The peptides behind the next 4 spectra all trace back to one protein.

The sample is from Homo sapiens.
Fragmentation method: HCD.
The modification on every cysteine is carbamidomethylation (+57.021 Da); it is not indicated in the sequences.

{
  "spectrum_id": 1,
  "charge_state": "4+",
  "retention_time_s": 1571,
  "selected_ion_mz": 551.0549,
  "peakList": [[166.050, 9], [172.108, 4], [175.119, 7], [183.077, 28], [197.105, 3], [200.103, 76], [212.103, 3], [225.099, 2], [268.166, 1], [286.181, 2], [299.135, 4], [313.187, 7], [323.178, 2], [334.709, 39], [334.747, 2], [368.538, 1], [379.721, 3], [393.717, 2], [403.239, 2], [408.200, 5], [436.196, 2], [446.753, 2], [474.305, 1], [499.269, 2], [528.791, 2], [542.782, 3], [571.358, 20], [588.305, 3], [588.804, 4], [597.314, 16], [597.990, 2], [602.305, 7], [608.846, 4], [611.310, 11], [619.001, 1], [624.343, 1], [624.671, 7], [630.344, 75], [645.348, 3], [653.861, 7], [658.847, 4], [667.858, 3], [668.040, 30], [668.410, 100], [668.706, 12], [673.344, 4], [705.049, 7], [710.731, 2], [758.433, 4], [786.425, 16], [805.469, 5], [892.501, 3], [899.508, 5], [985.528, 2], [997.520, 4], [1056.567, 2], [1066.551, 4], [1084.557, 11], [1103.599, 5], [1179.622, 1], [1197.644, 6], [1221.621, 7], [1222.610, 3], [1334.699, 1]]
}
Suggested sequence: AQIPQRQYLPNSHPPTVVR
How sure: secure
Peak assignments: a2 (172.108), y1 (175.119), b2-NH3 (183.077), internal SH-CO (197.105), b2 (200.103), internal PN (212.103), internal SH (225.099), y5²⁺ (286.181), internal PNS (299.135), b3 (313.187), y6²⁺ (334.709), y10³⁺ (368.538), y7²⁺ (403.239), internal PNSH (436.196), y8²⁺ (446.753), y4 (474.305), y5 (571.358), y15³⁺ (597.990), y11²⁺ (608.846), y16³⁺ (630.344), y17³⁺ (668.040), y6 (668.410), internal PQRQY (673.344), y18³⁺ (710.731), internal PQRQYL (786.425), y7 (805.469), y8 (892.501), b8 (985.528), y10 (1103.599)

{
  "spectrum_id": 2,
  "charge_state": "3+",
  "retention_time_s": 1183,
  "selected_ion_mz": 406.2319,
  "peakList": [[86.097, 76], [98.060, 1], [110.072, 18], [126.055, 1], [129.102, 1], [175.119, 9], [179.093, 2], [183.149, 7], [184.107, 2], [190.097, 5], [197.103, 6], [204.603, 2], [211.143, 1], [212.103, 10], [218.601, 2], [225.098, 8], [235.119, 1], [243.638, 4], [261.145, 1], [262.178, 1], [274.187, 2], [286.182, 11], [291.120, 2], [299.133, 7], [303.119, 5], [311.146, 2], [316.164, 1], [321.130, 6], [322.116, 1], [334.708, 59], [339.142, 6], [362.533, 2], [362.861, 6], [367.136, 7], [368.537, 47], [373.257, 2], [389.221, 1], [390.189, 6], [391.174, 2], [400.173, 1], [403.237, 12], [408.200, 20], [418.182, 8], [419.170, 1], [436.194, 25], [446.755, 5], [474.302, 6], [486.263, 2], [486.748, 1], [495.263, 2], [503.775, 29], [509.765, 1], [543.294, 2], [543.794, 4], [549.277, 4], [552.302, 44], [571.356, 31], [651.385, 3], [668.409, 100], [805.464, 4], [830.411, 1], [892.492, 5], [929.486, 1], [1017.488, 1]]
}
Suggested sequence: LPNSHPPTVVR
How sure: secure
Peak assignments: L/I immonium (86.097), H immonium (110.072), y1 (175.119), a2 (183.149), internal PN-CO (184.107), internal SH-CO (197.103), b2 (211.143), internal PN (212.103), internal SH (225.098), internal HP (235.119), y2 (274.187), y5²⁺ (286.182), internal PNS (299.133), internal NSH-H2O (321.130), y6²⁺ (334.708), internal NSH (339.142), y10³⁺ (368.537), y3 (373.257), y7²⁺ (403.237), internal PNSH (436.194), y8²⁺ (446.755), y4 (474.302), y9-NH3²⁺ (495.263), y9²⁺ (503.775), y10-H2O²⁺ (543.294), y10-NH3²⁺ (543.794), b5 (549.277), y10²⁺ (552.302), y5 (571.356), y6-NH3 (651.385), y6 (668.409), y7 (805.464), y8 (892.492)

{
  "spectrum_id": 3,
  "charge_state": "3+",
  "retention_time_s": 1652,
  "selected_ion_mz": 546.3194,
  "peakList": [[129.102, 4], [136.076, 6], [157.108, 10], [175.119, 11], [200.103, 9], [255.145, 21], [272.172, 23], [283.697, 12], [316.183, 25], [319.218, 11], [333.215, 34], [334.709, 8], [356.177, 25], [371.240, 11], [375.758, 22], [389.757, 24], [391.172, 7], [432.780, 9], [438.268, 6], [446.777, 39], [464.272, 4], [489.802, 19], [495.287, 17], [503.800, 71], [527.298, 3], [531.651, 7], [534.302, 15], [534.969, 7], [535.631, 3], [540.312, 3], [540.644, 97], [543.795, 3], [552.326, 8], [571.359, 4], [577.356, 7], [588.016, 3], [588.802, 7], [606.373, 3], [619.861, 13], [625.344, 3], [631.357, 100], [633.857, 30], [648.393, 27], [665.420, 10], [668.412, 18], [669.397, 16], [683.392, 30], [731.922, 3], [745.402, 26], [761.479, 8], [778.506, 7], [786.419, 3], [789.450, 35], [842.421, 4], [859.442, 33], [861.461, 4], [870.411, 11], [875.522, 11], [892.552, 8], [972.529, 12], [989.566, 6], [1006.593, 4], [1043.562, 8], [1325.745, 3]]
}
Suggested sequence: RRPAIAINNPYVPR
How sure: secure
Peak assignments: Y immonium (136.076), b2²⁺ (157.108), y1 (175.119), y2-NH3 (255.145), y2 (272.172), y5²⁺ (316.183), b6²⁺ (333.215), y3 (371.240), b7²⁺ (389.757), b8-NH3²⁺ (438.268), b8²⁺ (446.777), b4-NH3 (464.272), b9-NH3²⁺ (495.287), b9²⁺ (503.800), y4 (534.302), parent-H2O³⁺ (540.312), parent-NH3³⁺ (540.644), b10²⁺ (552.326), b5-NH3 (577.356), b11-NH3²⁺ (625.344), y5 (631.357), b11²⁺ (633.857), b6-NH3 (648.393), b6 (665.420), b12²⁺ (683.392), b13²⁺ (731.922), y6 (745.402), b7-NH3 (761.479), b7 (778.506), y7-NH3 (842.421), y7 (859.442), b8-NH3 (875.522), b8 (892.552), y8 (972.529), b9-NH3 (989.566), b9 (1006.593), y9 (1043.562)

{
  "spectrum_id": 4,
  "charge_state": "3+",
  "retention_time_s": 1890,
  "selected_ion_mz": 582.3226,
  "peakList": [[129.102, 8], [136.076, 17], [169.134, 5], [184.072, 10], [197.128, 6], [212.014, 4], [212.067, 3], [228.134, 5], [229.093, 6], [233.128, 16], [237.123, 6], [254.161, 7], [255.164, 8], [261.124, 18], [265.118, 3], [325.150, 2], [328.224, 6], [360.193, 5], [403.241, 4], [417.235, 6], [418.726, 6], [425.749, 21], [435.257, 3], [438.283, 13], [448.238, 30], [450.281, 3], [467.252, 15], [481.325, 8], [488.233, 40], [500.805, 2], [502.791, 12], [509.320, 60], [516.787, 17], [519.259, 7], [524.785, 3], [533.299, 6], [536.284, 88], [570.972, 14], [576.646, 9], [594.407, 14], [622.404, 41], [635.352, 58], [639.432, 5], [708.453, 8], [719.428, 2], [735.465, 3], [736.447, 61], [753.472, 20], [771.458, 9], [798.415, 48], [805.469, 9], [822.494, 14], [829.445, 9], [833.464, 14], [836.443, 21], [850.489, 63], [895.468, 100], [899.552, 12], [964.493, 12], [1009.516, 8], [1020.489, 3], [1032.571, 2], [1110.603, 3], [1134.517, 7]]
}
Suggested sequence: RPAIAINNPYVPRTY
How sure: secure
Peak assignments: Y immonium (136.076), internal VP-CO (169.134), internal VP (197.128), internal IN (228.134), internal NN (229.093), internal PY-CO (233.128), b2 (254.161), b5²⁺ (255.164), internal PY (261.124), y2-H2O (265.118), internal PYV (360.193), b8-NH3²⁺ (417.235), b8²⁺ (425.749), b4 (438.283), y7²⁺ (448.238), a5 (481.325), b5 (509.320), y4-NH3 (519.259), y4 (536.284), parent-NH3³⁺ (576.646), a6 (594.407), b6 (622.404), y5 (635.352), a7 (708.453), b7-NH3 (719.428), b7 (736.447), y6 (798.415), a8 (822.494), b8-NH3 (833.464), b8 (850.489), y7 (895.468), y8 (1009.516), b10 (1110.603)

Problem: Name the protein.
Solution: Kappa-casein (CSN3, P07498).

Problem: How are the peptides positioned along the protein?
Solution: RRPAIAINNPYVPR (65-78), RPAIAINNPYVPRTY (66-80), AQIPQRQYLPNSHPPTVVR (91-109), LPNSHPPTVVR (99-109).

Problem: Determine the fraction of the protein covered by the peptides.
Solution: 19% (35 of 182 residues).